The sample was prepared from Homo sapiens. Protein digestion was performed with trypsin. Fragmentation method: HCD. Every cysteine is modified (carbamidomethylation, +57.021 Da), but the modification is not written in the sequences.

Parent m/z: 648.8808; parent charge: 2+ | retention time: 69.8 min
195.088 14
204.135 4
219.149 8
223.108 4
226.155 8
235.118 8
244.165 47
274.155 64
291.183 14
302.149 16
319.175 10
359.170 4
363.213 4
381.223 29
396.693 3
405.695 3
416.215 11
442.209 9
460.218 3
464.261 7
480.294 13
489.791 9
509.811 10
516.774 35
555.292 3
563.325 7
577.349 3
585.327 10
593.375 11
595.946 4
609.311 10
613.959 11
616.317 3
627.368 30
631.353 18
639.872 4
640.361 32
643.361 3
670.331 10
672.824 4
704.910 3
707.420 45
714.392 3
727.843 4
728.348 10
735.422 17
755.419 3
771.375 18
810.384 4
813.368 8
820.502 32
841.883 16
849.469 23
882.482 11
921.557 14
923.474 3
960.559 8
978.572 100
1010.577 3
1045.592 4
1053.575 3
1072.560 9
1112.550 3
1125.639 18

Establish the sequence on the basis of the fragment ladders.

Precursor m/z 648.8808 at 2+ works out to 1295.747 Da neutral mass.

From the C-terminus, the y series, with water plus one proton (19.018) as its origin:
y2 244.165: +225.147 = a gap, perhaps K + P
y3 381.223: +137.058 = H
y4 480.294: +99.071 = V
y5 593.375: +113.081 = L/I
y6 707.420: +114.045 = N
y7 820.502: +113.082 = L/I
y8 921.557: +101.055 = T
y9 978.572: +57.015 = G
y10 1125.639: +147.067 = F
MH+ minus the last y ion: 171.12 = K with the terminal +43.01

b ladder, read from the N-terminal end, beginning with a proton (1.007):
b? 319.175: +318.168 = an unassigned stretch
b? 1053.575: +734.400 = an unassigned stretch
What is left from the last b ion to MH+ less water: 225.17 = an unassigned stretch

What the steps support is [Carbamyl]-KFGTLNLVH(225.147 Da); they leave the rest open. L is written for L/I.

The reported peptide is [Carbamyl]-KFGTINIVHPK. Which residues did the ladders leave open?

225.147 = PK (calculated 225.148)
Total: 1295.735 Da calculated, 1295.747 Da from the precursor.

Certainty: 0.95
Ion assignments: 226.155 = y2-H2O, 235.118 = int. HP, 244.165 = y2, 291.183 = a2, 302.149 = b2-NH3, 319.175 = b2, 359.170 = b3-NH3, 363.213 = y3-H2O, 381.223 = y3, 460.218 = b4-NH3, 464.261 = int. NIVH, 480.294 = y4, 489.791 = y9 2+, 563.325 = y10 2+, 593.375 = y5, 639.872 = precursor-H2O 2+, 640.361 = precursor-NH3 2+, 707.420 = y6, 820.502 = y7, 921.557 = y8, 960.559 = y9-H2O, 978.572 = y9, 1053.575 = b9, 1125.639 = y10